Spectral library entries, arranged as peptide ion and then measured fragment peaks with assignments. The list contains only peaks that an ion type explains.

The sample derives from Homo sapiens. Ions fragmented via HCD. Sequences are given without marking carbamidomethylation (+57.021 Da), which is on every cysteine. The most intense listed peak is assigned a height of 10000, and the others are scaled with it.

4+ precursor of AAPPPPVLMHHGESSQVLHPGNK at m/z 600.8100
> 110.072 <10000> = imm H
> 415.229 <8892> = y4
> 129.102 <3801> = y1-18
> 269.125 <1869> = internal PGN
> 169.133 <1705> = internal PV-28
> 195.113 <1636> = internal PP
> 552.289 <1447> = y5
> 167.118 <1443> = internal PP-28
> 115.087 <1412> = a2
> 675.363 <1205> = internal PPVLMH
> 318.177 <1121> = y3
> 197.128 <1014> = internal PV
> 397.219 <994> = y4-18
> 235.119 <882> = internal HP
> 261.156 <828> = y2
> 143.081 <809> = b2
> 398.202 <789> = y4-17
> 147.113 <775> = y1
> 665.372 <752> = y6
> 101.071 <743> = imm Q
> 130.086 <737> = y1-17
> 1252.626 <735> = y12
> 695.345 <604> = y13^2
> 155.081 <579> = internal PG
> 688.685 <569> = y19^3
> 310.213 <567> = internal PVL
> 102.055 <564> = imm E
> 407.265 <539> = internal PPVL
> 983.998 <515> = y18^2
> 294.181 <510> = internal PPV
> 251.150 <451> = internal LH
> 885.942 <428> = y16^2
How sure: very strong

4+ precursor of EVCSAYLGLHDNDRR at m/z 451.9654
> 491.744 <10000> = y8^2
> 548.286 <7554> = y9^2
> 629.817 <5308> = y10^2
> 665.336 <3635> = y11^2
> 201.123 <3340> = a2
> 709.352 <2289> = y12^2+i
> 331.219 <2080> = y2
> 708.851 <2072> = y12^2
> 406.691 <1831> = y6^2
> 175.119 <1801> = y1
> 319.107 <1162> = internal CSA
> 700.341 <1085> = y12-17^2
> 220.075 <1054> = internal CS-28
> 621.307 <1050> = y10-17^2
> 207.113 <1049> = internal AY-28
> 211.107 <975> = b2-18
> 483.232 <970> = y8-17^2
> 371.137 <901> = b3-18
> 463.233 <895> = y7^2
> 539.775 <876> = y9-17^2
> 159.076 <872> = internal SA
> 560.288 <842> = y4
> 301.096 <832> = internal CSA-18
> 482.164 <786> = internal HDND
> 322.139 <707> = internal SAY
> 420.216 <704> = y10^3
> 280.649 <668> = y4^2
> 248.070 <657> = internal CS
> 235.106 <619> = internal AY
> 398.176 <602> = y6-17^2
> 229.118 <555> = b2
> 543.265 <538> = y4-17
> 658.283 <515> = y5-17
> 542.282 <498> = y4-18
> 365.859 <496> = y9^3
> 166.113 <476> = y2^2
> 795.345 <449> = y6-17
> 482.739 <430> = y8-18^2
How sure: very strong

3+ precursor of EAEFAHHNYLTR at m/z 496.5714
> 803.415 <10000> = y6
> 470.742 <9795> = y7^2
> 666.358 <6987> = y5
> 506.260 <6626> = y8^2
> 579.794 <6499> = y9^2
> 490.569 <6177> = precursor-18^3
> 120.081 <5747> = imm F
> 635.311 <5474> = y10-18^2
> 402.212 <4810> = y6^2
> 644.316 <4675> = y10^2
> 552.315 <4141> = y4
> 110.072 <4016> = imm H
> 183.076 <4014> = b2-18
> 389.251 <3887> = y3
> 173.092 <3140> = a2
> 209.103 <2930> = internal AH
> 312.118 <2438> = b3-18
> 276.167 <2408> = y2
> 136.076 <2212> = imm Y
> 175.119 <1805> = y1
> 679.834 <1750> = y11^2
> 459.698 <1298> = b8-18^2
> 201.087 <1209> = b2
> 356.173 <1201> = internal FAH
> 386.865 <1163> = y9^3
> 249.123 <806> = internal EF-28
> 275.124 <806> = internal HH
> 571.284 <804> = y9-17^2
> 181.108 <754> = internal AH-28
> 459.189 <743> = b4-18
> 462.229 <677> = y7-17^2
> 541.228 <673> = b9-18^2
> 346.162 <671> = internal AHH
> 277.118 <648> = internal EF
How sure: very strong